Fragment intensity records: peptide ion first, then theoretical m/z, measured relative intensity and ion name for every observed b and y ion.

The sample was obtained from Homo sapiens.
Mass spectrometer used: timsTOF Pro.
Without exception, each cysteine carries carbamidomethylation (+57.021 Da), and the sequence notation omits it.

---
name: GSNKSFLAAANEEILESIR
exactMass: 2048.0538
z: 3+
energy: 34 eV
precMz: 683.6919
msms:
  - {mz: 375.2350, intensity: 32, ann: "y3"}
  - {mz: 387.1987, intensity: 6, ann: "b4"}
  - {mz: 403.2138, intensity: 86, ann: "b8 2+"}
  - {mz: 474.2307, intensity: 44, ann: "b5"}
  - {mz: 474.2509, intensity: 100, ann: "b10 2+"}
  - {mz: 504.2776, intensity: 30, ann: "y4"}
  - {mz: 595.7936, intensity: 7, ann: "b12 2+"}
  - {mz: 617.3617, intensity: 57, ann: "y5"}
  - {mz: 621.2991, intensity: 50, ann: "b6"}
  - {mz: 730.4457, intensity: 43, ann: "y6"}
  - {mz: 734.3832, intensity: 20, ann: "b7"}
  - {mz: 805.4203, intensity: 57, ann: "b8"}
  - {mz: 859.4883, intensity: 46, ann: "y7"}
  - {mz: 876.4574, intensity: 57, ann: "b9"}
  - {mz: 1102.5739, intensity: 52, ann: "y9"}
  - {mz: 1173.6110, intensity: 13, ann: "y10"}

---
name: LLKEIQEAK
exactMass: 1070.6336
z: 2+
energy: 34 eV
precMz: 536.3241
msms:
  - {mz: 227.1754, intensity: 56, ann: "b2"}
  - {mz: 475.2511, intensity: 87, ann: "y4"}
  - {mz: 588.3351, intensity: 100, ann: "y5"}
  - {mz: 717.3777, intensity: 71, ann: "y6"}
  - {mz: 845.4727, intensity: 67, ann: "y7"}
  - {mz: 854.4982, intensity: 79, ann: "b7"}
  - {mz: 958.5568, intensity: 81, ann: "y8"}

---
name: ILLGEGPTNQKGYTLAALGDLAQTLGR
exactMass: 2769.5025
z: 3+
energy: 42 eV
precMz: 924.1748
msms:
  - {mz: 227.1754, intensity: 62, ann: "b2"}
  - {mz: 232.1404, intensity: 45, ann: "y2"}
  - {mz: 340.2595, intensity: 46, ann: "b3"}
  - {mz: 446.2722, intensity: 43, ann: "y4"}
  - {mz: 522.2958, intensity: 42, ann: "y10 2+"}
  - {mz: 526.3235, intensity: 35, ann: "b5"}
  - {mz: 574.3307, intensity: 46, ann: "y5"}
  - {mz: 645.3679, intensity: 69, ann: "y6"}
  - {mz: 700.3988, intensity: 19, ann: "y14 2+"}
  - {mz: 758.4519, intensity: 63, ann: "y7"}
  - {mz: 781.4454, intensity: 64, ann: "b8"}
  - {mz: 828.9514, intensity: 98, ann: "b16 2+"}
  - {mz: 864.4700, intensity: 49, ann: "b17 2+"}
  - {mz: 873.4789, intensity: 57, ann: "y8"}
  - {mz: 874.4887, intensity: 69, ann: "y17 2+"}
  - {mz: 895.4883, intensity: 62, ann: "b9"}
  - {mz: 930.5003, intensity: 47, ann: "y9"}
  - {mz: 995.5394, intensity: 59, ann: "y19 2+"}
  - {mz: 1043.5844, intensity: 55, ann: "y10"}
  - {mz: 1094.5897, intensity: 32, ann: "y21 2+"}
  - {mz: 1114.6215, intensity: 50, ann: "y11"}
  - {mz: 1123.1003, intensity: 65, ann: "y22 2+"}
  - {mz: 1185.6586, intensity: 8, ann: "y12"}
  - {mz: 1216.1324, intensity: 100, ann: "y24 2+"}
  - {mz: 1272.6744, intensity: 42, ann: "y25 2+"}
  - {mz: 1298.7427, intensity: 40, ann: "y13"}

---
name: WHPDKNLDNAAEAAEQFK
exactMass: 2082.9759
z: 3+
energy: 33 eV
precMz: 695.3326
msms:
  - {mz: 324.1455, intensity: 41, ann: "b2"}
  - {mz: 503.7407, intensity: 6, ann: "b8 2+"}
  - {mz: 622.3195, intensity: 31, ann: "y5"}
  - {mz: 693.3566, intensity: 39, ann: "y6"}
  - {mz: 696.3206, intensity: 64, ann: "b12 2+"}
  - {mz: 822.3992, intensity: 26, ann: "y7"}
  - {mz: 831.8790, intensity: 63, ann: "b15 2+"}
  - {mz: 832.3997, intensity: 40, ann: "y15 2+"}
  - {mz: 880.9261, intensity: 100, ann: "y16 2+"}
  - {mz: 893.4363, intensity: 61, ann: "y8"}
  - {mz: 1006.4741, intensity: 32, ann: "b8"}
  - {mz: 1078.5164, intensity: 41, ann: "y10"}
  - {mz: 1193.5433, intensity: 40, ann: "y11"}
  - {mz: 1420.6703, intensity: 28, ann: "y13"}

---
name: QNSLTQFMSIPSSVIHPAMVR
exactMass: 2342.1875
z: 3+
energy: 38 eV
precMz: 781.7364
msms:
  - {mz: 243.1088, intensity: 42, ann: "b2"}
  - {mz: 405.2278, intensity: 28, ann: "y3"}
  - {mz: 544.2725, intensity: 30, ann: "b5"}
  - {mz: 573.3177, intensity: 100, ann: "y5"}
  - {mz: 597.3266, intensity: 62, ann: "y11 2+"}
  - {mz: 653.8687, intensity: 89, ann: "y12 2+"}
  - {mz: 697.3846, intensity: 33, ann: "y13 2+"}
  - {mz: 710.3766, intensity: 62, ann: "y6"}
  - {mz: 762.9049, intensity: 5, ann: "y14 2+"}
  - {mz: 819.3995, intensity: 47, ann: "b7"}
  - {mz: 823.4607, intensity: 50, ann: "y7"}
  - {mz: 836.4391, intensity: 65, ann: "y15 2+"}
  - {mz: 900.4684, intensity: 56, ann: "y16 2+"}
  - {mz: 950.9922, intensity: 72, ann: "y17 2+"}
  - {mz: 1007.5342, intensity: 41, ann: "y18 2+"}
  - {mz: 1037.4720, intensity: 5, ann: "b9"}
  - {mz: 1096.5931, intensity: 25, ann: "y10"}
  - {mz: 1150.5562, intensity: 26, ann: "b10"}
  - {mz: 1193.6460, intensity: 51, ann: "y11"}

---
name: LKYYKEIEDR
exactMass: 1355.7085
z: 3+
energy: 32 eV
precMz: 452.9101
msms:
  - {mz: 395.2087, intensity: 49, ann: "y6 2+"}
  - {mz: 405.2496, intensity: 68, ann: "b3"}
  - {mz: 532.2725, intensity: 65, ann: "y4"}
  - {mz: 558.2720, intensity: 100, ann: "y8 2+"}
  - {mz: 661.3151, intensity: 73, ann: "y5"}
  - {mz: 789.4101, intensity: 56, ann: "y6"}
  - {mz: 952.4734, intensity: 29, ann: "y7"}

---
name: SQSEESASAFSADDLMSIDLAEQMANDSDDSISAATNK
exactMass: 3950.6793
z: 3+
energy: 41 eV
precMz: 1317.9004
msms:
  - {mz: 362.2034, intensity: 57, ann: "y3"}
  - {mz: 433.2405, intensity: 42, ann: "y4"}
  - {mz: 504.2776, intensity: 54, ann: "y5"}
  - {mz: 561.2151, intensity: 75, ann: "b5"}
  - {mz: 591.3097, intensity: 100, ann: "y6"}
  - {mz: 648.2471, intensity: 22, ann: "b6"}
  - {mz: 806.3163, intensity: 15, ann: "b8"}
  - {mz: 834.3625, intensity: 50, ann: "y16 2+"}
  - {mz: 877.3534, intensity: 59, ann: "b9"}
  - {mz: 898.8838, intensity: 46, ann: "y17 2+"}
  - {mz: 990.9444, intensity: 75, ann: "y19 2+"}
  - {mz: 1024.4218, intensity: 6, ann: "b10"}
  - {mz: 1048.4579, intensity: 36, ann: "y20 2+"}
  - {mz: 1108.5117, intensity: 18, ann: "y11"}
  - {mz: 1148.5159, intensity: 38, ann: "y22 2+"}
  - {mz: 1223.5386, intensity: 22, ann: "y12"}
  - {mz: 1297.5178, intensity: 57, ann: "b13"}
  - {mz: 1328.0917, intensity: 59, ann: "y25 2+"}
  - {mz: 1337.5815, intensity: 41, ann: "y13"}
  - {mz: 1464.6396, intensity: 52, ann: "y28 2+"}
  - {mz: 1525.6289, intensity: 36, ann: "b15"}

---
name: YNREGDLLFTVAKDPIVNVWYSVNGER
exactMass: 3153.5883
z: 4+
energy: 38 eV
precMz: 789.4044
msms:
  - {mz: 361.1830, intensity: 62, ann: "y3"}
  - {mz: 475.2259, intensity: 75, ann: "y4"}
  - {mz: 554.7747, intensity: 50, ann: "b9 2+"}
  - {mz: 574.2944, intensity: 59, ann: "y5"}
  - {mz: 661.3264, intensity: 53, ann: "y6"}
  - {mz: 735.3057, intensity: 100, ann: "b6"}
  - {mz: 754.3988, intensity: 38, ann: "b13 2+"}
  - {mz: 766.8964, intensity: 86, ann: "y13 2+"}
  - {mz: 811.9123, intensity: 59, ann: "b14 2+"}
  - {mz: 824.3897, intensity: 67, ann: "y7"}
  - {mz: 824.4099, intensity: 45, ann: "y14 2+"}
  - {mz: 848.3897, intensity: 89, ann: "b7"}
  - {mz: 860.4387, intensity: 50, ann: "b15 2+"}
  - {mz: 916.9807, intensity: 66, ann: "b16 2+"}
  - {mz: 961.4738, intensity: 49, ann: "b8"}
  - {mz: 966.5149, intensity: 71, ann: "b17 2+"}
  - {mz: 1010.4690, intensity: 57, ann: "y8"}
  - {mz: 1023.5364, intensity: 55, ann: "b18 2+"}
  - {mz: 1024.0339, intensity: 47, ann: "y18 2+"}
  - {mz: 1073.0706, intensity: 69, ann: "b19 2+"}
  - {mz: 1097.5682, intensity: 32, ann: "y19 2+"}
  - {mz: 1108.5422, intensity: 61, ann: "b9"}
  - {mz: 1109.5375, intensity: 43, ann: "y9"}
  - {mz: 1209.5898, intensity: 51, ann: "b10"}

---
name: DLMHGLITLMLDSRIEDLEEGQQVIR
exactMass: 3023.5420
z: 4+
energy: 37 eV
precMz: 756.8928
msms:
  - {mz: 288.2030, intensity: 71, ann: "y2"}
  - {mz: 387.2714, intensity: 41, ann: "y3"}
  - {mz: 667.3232, intensity: 55, ann: "b6"}
  - {mz: 700.4100, intensity: 70, ann: "y6"}
  - {mz: 829.4526, intensity: 81, ann: "y7"}
  - {mz: 836.4366, intensity: 73, ann: "y14 2+"}
  - {mz: 881.4550, intensity: 22, ann: "b8"}
  - {mz: 958.4952, intensity: 24, ann: "y8"}
  - {mz: 977.4922, intensity: 67, ann: "b17 2+"}
  - {mz: 1016.0124, intensity: 100, ann: "y17 2+"}
  - {mz: 1072.5544, intensity: 62, ann: "y18 2+"}
  - {mz: 1098.5555, intensity: 19, ann: "b19 2+"}

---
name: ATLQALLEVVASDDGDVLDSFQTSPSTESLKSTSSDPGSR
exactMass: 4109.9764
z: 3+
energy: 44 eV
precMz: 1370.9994
msms:
  - {mz: 416.2252, intensity: 86, ann: "y4"}
  - {mz: 485.2718, intensity: 69, ann: "b5"}
  - {mz: 705.3162, intensity: 56, ann: "y7"}
  - {mz: 711.4399, intensity: 53, ann: "b7"}
  - {mz: 840.4825, intensity: 16, ann: "b8"}
  - {mz: 912.4345, intensity: 85, ann: "y18 2+"}
  - {mz: 939.5510, intensity: 57, ann: "b9"}
  - {mz: 976.4638, intensity: 100, ann: "y19 2+"}
  - {mz: 1093.5140, intensity: 73, ann: "y21 2+"}
  - {mz: 1109.6565, intensity: 45, ann: "b11"}
  - {mz: 1537.1895, intensity: 100, ann: "y30 2+"}
  - {mz: 1598.7908, intensity: 66, ann: "b16"}